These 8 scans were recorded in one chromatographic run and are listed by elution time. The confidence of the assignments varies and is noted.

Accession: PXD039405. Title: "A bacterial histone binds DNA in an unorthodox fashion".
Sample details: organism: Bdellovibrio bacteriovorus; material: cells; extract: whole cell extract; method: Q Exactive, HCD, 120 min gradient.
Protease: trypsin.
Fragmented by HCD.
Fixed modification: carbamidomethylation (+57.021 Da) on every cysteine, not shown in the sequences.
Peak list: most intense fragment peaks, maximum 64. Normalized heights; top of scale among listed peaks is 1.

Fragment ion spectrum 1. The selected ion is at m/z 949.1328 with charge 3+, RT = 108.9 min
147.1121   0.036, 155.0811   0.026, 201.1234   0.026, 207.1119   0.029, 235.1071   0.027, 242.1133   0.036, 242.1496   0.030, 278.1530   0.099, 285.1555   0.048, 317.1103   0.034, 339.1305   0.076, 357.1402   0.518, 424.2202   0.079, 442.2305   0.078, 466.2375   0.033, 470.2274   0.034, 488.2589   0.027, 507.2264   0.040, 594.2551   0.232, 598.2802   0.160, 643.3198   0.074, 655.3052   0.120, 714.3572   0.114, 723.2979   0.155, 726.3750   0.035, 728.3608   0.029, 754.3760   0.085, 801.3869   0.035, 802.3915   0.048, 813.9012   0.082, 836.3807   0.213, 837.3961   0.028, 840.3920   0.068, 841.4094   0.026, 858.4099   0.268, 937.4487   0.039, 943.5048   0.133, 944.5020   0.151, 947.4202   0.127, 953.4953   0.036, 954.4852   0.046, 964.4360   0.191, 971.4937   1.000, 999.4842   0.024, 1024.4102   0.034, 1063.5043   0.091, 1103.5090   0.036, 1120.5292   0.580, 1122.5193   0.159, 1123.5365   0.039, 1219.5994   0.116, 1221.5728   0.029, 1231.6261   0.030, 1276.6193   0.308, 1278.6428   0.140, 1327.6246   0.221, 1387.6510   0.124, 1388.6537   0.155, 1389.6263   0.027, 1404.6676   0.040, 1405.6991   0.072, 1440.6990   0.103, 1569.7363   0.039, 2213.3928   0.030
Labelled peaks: 147.1121 -> y1 +K; 278.1530 -> y2 +M; 507.2264 -> y4 +ND; 594.2551 -> y5 +S; 723.2979 -> y6 +E; 836.3807 -> y7 +L; 964.4360 -> y8 +Q; 1063.5043 -> y9 +V; 1120.5292 -> y10 +G; 1219.5994 -> y11 +V; 1276.6193 -> y12 +G; 1404.6676 -> y13 +Q; 937.4487 -> y18^2+; 235.1071 -> b2 +SF; 643.3198 -> b6; 714.3572 -> b7 +A; 801.3869 -> b8 +S; 858.4099 -> b9 +G; 971.4937 -> b10 +I; 1327.6246 -> b14; 1440.6990 -> b15 +I; 947.4202 -> y8-NH3; 1103.5090 -> y10-NH3; 1387.6510 -> y13-NH3; 840.3920 -> b9-H2O; 655.3052 -> b14-H2O^2+; 207.1119 -> a2; 943.5048 -> a10; 155.0811 -> PG internal; 242.1133 -> PGS internal; 242.1496 -> IQ internal; 285.1555 -> QGV internal; 317.1103 -> SND internal; 357.1402 -> PGSD internal; 470.2274 -> PGSDI internal; 598.2802 -> PGSDIQ internal; 802.3915 -> b8 M+1; 944.5020 -> a10 M+1; 1388.6537 -> y13-NH3 M+1
Putative peptide: SFVATHASGIPGSDIQGVGVQLESNDMK selected as M+1
Conf.: near certain
Other candidates: -
Matched intensity: 82%
Bond coverage: 19 of 27
Protein: diguanylate cyclase (B9G79_03750, A0A1Z3N5Q5)
Organism: Bdellovibrio bacteriovorus

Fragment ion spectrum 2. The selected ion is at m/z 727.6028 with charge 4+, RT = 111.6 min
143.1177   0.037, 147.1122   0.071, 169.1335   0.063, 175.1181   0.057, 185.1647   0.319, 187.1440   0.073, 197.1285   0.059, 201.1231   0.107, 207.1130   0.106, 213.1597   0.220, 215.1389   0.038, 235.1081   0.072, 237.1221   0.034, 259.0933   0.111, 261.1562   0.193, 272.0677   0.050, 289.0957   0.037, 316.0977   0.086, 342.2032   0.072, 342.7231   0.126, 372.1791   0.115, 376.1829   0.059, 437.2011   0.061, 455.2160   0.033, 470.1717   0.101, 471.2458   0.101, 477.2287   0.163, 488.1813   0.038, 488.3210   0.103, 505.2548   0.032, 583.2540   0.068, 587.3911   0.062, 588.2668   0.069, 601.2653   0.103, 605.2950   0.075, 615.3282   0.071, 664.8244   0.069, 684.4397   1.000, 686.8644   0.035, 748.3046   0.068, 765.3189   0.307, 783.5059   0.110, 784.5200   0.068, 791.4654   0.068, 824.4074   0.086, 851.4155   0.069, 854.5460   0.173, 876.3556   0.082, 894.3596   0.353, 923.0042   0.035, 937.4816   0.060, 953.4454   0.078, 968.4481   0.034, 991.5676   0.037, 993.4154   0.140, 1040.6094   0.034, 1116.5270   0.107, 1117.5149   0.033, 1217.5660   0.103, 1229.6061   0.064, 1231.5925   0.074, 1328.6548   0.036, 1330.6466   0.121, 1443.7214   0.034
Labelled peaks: 147.1122 -> y1 +K; 261.1562 -> y2 +N; 376.1829 -> y3 +D; 477.2287 -> y4 +T; 605.2950 -> y5 +Q; 765.3189 -> y6 +C; 894.3596 -> y7 +E; 993.4154 -> y8 +V; 213.1597 -> b2 +VI; 342.2032 -> b3 +E; 471.2458 -> b4 +E; 851.4155 -> b16^2+; 588.2668 -> y5-NH3; 748.3046 -> y6-NH3; 876.3556 -> y7-H2O; 185.1647 -> a2; 372.1791 -> IEE internal
Putative peptide: VIEELTYEGYGPHGVGVIVECQTDNK selected as M+1
Conf.: likely
Other candidates: VIEEITYEGYGPHGVGVIVECQTDNK selected as M+1 - long shot
Mass alone cannot separate the I and L versions.

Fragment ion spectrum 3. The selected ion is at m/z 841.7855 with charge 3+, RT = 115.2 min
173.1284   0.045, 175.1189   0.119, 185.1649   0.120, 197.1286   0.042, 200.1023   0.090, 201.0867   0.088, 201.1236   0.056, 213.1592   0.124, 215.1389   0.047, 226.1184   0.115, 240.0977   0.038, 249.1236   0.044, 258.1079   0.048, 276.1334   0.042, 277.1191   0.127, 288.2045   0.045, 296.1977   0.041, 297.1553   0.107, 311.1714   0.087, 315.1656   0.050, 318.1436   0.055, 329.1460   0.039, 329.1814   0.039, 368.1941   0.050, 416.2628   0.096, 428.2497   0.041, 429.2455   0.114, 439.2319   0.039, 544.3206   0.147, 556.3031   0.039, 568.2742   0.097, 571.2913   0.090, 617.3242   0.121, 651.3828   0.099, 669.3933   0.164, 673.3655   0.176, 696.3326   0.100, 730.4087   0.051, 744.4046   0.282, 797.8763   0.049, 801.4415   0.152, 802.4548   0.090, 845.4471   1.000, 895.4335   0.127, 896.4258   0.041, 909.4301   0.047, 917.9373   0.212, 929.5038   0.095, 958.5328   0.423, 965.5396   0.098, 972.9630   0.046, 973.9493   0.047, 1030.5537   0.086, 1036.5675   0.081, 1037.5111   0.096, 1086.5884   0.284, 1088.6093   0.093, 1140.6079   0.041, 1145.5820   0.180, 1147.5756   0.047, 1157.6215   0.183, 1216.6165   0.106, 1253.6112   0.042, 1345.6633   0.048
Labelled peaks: 175.1189 -> y1 +R; 288.2045 -> y2 +I; 416.2628 -> y3 +Q; 544.3206 -> y4 +Q; 673.3655 -> y5 +E; 744.4046 -> y6 +A; 845.4471 -> y7 +T; 958.5328 -> y8 +I; 1086.5884 -> y9 +Q; 1157.6215 -> y10 +A; 213.1592 -> b2 +VL; 428.2497 -> b5 +AGS; 669.3933 -> b7 +LQ; 965.5396 -> b10 +PQA; 1036.5675 -> b11 +A; 1140.6079 -> y10-NH3; 651.3828 -> b7-H2O; 185.1649 -> a2; 173.1284 -> SL-CO internal; 197.1286 -> IT-H2O internal; 200.1023 -> QA internal; 201.0867 -> AE internal; 201.1236 -> SL internal; 215.1389 -> IT internal; 226.1184 -> QP internal; 240.0977 -> EQ-H2O internal; 258.1079 -> EQ internal; 297.1553 -> PQA internal; 311.1714 -> SLQ-H2O internal; 329.1460 -> AEQ internal; 329.1814 -> SLQ internal; 368.1941 -> PQAA internal; 439.2319 -> PQAAA internal; 568.2742 -> PQAAAE internal
Putative peptide: VLAGSLQPQAAAEQAQITAEQQIR selected as M+2
Conf.: near certain
Other candidates: -
Matched intensity: 65%
Bond coverage: 15 of 23
Protein: Maltose/maltodextrin transport permease-like protein (B9G79_12605, A0A1Z3NA65)
Organism: Bdellovibrio bacteriovorus

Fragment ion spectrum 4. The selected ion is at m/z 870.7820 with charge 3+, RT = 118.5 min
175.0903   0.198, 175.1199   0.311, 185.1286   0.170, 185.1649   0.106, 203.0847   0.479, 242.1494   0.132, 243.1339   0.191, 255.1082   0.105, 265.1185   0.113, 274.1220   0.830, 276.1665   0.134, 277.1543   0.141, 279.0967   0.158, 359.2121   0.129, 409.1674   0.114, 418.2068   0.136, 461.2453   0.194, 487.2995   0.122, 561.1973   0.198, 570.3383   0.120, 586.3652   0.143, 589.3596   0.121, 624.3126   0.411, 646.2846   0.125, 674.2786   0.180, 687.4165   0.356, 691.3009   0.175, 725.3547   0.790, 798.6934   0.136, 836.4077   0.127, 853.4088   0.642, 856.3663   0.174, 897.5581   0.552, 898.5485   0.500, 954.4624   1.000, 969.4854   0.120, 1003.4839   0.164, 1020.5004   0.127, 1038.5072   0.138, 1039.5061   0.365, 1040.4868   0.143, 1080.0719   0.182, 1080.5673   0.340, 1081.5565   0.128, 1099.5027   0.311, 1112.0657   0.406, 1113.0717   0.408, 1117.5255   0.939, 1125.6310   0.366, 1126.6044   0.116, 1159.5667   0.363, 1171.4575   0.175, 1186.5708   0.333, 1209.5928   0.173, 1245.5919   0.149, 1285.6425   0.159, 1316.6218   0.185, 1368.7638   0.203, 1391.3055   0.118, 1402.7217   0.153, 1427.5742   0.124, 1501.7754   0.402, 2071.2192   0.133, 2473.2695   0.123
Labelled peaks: 175.1199 -> y1 +R; 487.2995 -> y4 +IQA; 586.3652 -> y5 +V; 687.4165 -> y6 +T; 897.5581 -> y8 +PL; 1125.6310 -> y10 +NN; 1112.0657 -> y21^2+; 203.0847 -> b2 +MA; 274.1220 -> b3 +A; 1080.0719 -> y21-CH4SO^2+; 1003.4839 -> b20-H2O^2+; 1209.5928 -> b24-NH3^2+; 175.0903 -> a2; 242.1494 -> ALG internal; 1080.5673 -> y21-CH4SO^2+ M+1
Putative peptide: MAALGEM[Oxidation]SGGIAHEINNPLTVIQAR selected as M+1
Conf.: very likely
Other candidates: -
Matched intensity: 29%
Bond coverage: 9 of 24

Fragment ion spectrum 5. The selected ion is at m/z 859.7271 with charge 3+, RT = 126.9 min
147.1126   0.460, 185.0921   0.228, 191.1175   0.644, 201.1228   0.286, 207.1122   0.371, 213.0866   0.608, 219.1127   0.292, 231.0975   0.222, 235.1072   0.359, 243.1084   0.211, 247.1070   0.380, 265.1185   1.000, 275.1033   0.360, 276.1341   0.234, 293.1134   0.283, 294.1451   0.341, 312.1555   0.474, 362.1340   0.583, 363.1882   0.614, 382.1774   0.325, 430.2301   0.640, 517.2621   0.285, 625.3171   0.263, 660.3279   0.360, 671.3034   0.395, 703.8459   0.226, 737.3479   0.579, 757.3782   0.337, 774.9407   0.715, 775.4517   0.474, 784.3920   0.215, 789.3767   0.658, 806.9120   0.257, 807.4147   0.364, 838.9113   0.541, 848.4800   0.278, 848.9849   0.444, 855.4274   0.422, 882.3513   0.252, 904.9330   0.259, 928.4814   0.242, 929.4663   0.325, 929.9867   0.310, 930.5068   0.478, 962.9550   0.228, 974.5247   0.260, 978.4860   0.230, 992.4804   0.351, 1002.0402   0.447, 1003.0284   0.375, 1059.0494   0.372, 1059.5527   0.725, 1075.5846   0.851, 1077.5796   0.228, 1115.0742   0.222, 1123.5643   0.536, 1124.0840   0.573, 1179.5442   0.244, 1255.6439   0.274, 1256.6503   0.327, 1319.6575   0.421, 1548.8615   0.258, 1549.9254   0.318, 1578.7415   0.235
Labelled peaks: 147.1126 -> y1 +K; 671.3034 -> y5; 784.3920 -> y6 +I; 855.4274 -> y7 +A; 992.4804 -> y8 +H; 1319.6575 -> y11 +PVM; 660.3279 -> y11^2+; 703.8459 -> y12^2+ +S; 789.3767 -> y14^2+ +GN; 838.9113 -> y15^2+ +V; 293.1134 -> b2 +EY; 1255.6439 -> y11-CH4SO; 757.3782 -> y14-CH4SO^2+; 806.9120 -> y15-CH4SO^2+; 275.1033 -> b2-H2O; 362.1340 -> b3-H2O; 882.3513 -> b7-H2O; 265.1185 -> a2; 807.4147 -> y15-CH4SO^2+ M+1; 1256.6503 -> y11-CH4SO M+1
Putative peptide: EYSFQNMVGNSPVMHAIYDM[Oxidation]VK selected as M+1
Conf.: very likely
Other candidates: -
Matched intensity: 32%
Bond coverage: 10 of 21
Protein: Regulator protein pilR (pilR, Q6MMW0)
Organism: Bdellovibrio bacteriovorus

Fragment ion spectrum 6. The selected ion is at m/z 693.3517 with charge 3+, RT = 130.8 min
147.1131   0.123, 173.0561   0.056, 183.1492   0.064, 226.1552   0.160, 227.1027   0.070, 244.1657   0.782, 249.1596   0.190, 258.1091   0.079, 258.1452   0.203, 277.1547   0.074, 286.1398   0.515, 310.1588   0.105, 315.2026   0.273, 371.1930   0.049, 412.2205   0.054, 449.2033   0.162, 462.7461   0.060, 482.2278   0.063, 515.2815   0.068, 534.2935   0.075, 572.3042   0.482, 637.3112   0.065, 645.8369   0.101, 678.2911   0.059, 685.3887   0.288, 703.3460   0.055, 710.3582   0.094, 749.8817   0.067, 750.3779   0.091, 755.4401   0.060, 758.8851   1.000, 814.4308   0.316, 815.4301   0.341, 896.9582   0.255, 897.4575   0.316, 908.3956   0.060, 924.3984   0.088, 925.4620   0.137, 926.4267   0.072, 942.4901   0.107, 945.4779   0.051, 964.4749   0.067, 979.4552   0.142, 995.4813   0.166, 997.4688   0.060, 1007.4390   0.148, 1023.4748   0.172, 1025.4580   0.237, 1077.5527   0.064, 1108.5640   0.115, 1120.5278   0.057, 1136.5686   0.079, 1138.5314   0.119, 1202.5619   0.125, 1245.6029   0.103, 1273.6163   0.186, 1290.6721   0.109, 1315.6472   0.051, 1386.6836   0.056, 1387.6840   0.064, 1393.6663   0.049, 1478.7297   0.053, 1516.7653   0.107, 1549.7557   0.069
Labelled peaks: nothing assigned
Putative peptide: no reliable match

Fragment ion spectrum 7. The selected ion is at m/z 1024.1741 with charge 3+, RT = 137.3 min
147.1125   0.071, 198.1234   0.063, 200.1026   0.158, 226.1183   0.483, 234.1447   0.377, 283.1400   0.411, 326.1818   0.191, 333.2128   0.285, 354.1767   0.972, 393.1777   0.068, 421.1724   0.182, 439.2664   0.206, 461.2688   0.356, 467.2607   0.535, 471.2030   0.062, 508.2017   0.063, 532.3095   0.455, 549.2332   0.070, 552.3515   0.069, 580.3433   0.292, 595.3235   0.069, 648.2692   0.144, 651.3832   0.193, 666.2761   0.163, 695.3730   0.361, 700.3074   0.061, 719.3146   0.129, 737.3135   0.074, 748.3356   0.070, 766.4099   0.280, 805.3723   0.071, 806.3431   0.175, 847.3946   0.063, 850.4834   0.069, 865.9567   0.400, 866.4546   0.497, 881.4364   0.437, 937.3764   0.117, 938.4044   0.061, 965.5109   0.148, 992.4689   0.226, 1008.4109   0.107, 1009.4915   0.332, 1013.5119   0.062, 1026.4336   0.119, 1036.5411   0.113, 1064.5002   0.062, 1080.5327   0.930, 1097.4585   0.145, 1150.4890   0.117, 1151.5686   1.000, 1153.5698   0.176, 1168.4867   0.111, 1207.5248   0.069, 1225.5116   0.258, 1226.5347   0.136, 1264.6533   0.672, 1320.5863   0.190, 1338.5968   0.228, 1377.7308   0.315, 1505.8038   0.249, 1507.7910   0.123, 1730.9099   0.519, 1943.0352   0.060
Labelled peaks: 147.1125 -> y1 +K; 234.1447 -> y2 +S; 333.2128 -> y3 +V; 461.2688 -> y4 +Q; 532.3095 -> y5 +A; 695.3730 -> y6 +Y; 766.4099 -> y7 +A; 881.4364 -> y8 +D; 1009.4915 -> y9 +Q; 1080.5327 -> y10 +A; 1151.5686 -> y11 +A; 1264.6533 -> y12 +L; 1377.7308 -> y13 +I; 1505.8038 -> y15 +GA; 1730.9099 -> y17 +PQ; 865.9567 -> y17^2+; 421.1724 -> b4; 508.2017 -> b5 +S; 666.2761 -> b7 +SA; 737.3135 -> b8 +A; 1097.4585 -> b12; 1168.4867 -> b13 +A; 1225.5116 -> b14 +G; 1338.5968 -> b15 +I; 992.4689 -> y9-NH3; 648.2692 -> b7-H2O; 937.3764 -> b10-H2O; 1008.4109 -> b11-H2O; 1150.4890 -> b13-H2O; 1320.5863 -> b15-H2O; 393.1777 -> a4; 198.1234 -> PQ-CO internal; 200.1026 -> AQ internal; 226.1183 -> PQ internal; 283.1400 -> PQG internal; 354.1767 -> PQGA internal; 467.2607 -> PQGAI internal; 580.3433 -> PQGAIL internal; 866.4546 -> y17^2+ M+1
Putative peptide: ASDFSSAASMAAAGIPQGAILAAQDAYAQVSK selected as M+2
Conf.: near certain
Other candidates: -
Matched intensity: 83%
Bond coverage: 22 of 31
Protein: Uncharacterized protein (B9G79_17540, A0A1Z3NCP8)
Organism: Bdellovibrio bacteriovorus

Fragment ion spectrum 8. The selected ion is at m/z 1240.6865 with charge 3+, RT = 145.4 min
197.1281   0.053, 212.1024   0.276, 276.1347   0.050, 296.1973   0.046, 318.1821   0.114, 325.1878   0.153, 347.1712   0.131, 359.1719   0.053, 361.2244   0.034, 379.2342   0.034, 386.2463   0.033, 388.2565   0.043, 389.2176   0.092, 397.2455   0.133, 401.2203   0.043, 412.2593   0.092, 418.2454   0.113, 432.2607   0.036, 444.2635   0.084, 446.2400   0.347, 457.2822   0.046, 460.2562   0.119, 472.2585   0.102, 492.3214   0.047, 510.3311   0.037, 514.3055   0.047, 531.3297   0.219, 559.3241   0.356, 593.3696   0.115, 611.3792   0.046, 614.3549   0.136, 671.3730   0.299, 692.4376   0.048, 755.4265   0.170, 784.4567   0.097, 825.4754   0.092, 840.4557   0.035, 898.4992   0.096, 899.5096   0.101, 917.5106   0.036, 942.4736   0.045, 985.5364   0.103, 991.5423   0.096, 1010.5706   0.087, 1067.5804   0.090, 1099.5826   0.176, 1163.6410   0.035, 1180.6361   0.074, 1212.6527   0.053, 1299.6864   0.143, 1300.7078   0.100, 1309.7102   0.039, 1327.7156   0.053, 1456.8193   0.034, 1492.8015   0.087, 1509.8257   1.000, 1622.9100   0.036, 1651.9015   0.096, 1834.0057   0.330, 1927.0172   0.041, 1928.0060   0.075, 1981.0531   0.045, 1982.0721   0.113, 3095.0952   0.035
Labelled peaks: 388.2565 -> y3 +LQK; 614.3549 -> y5 +PE; 671.3730 -> y6 +G; 784.4567 -> y7 +L; 898.4992 -> y8 +N; 985.5364 -> y9 +S; 1099.5826 -> y10 +N; 1212.6527 -> y11 +I; 1299.6864 -> y12 +S; 1509.8257 -> y14 +PL; 755.4265 -> y14^2+; 1622.9100 -> y15 +I; 1834.0057 -> y17 +PN; 917.5106 -> y17^2+; 1981.0531 -> y18 +F; 318.1821 -> b3 +AVF; 389.2176 -> b4 +A; 446.2400 -> b5 +G; 559.3241 -> b6 +I; 1492.8015 -> y14-NH3; 1067.5804 -> y20-NH3^2+; 361.2244 -> a4; 418.2454 -> a5; 531.3297 -> a6; 197.1281 -> PV internal; 212.1024 -> PN internal; 276.1347 -> FAG internal; 296.1973 -> PVV internal; 325.1878 -> PNI internal; 359.1719 -> FPN internal; 397.2455 -> PVVT internal; 472.2585 -> IFPN internal; 510.3311 -> PVVTL internal; 611.3792 -> PVVTLT internal; 899.5096 -> y8 M+1; 1982.0721 -> y18 M+1
Putative peptide: AVFAGIPVVTLTVDGQGIFPNIPLSINSNLGPELQK selected as M+1
Conf.: very likely
Other candidates: -
Matched intensity: 75%
Bond coverage: 17 of 35
Protein: TIGR03545 family protein (Bd2946, Q6MJ40)
Organism: Bdellovibrio bacteriovorus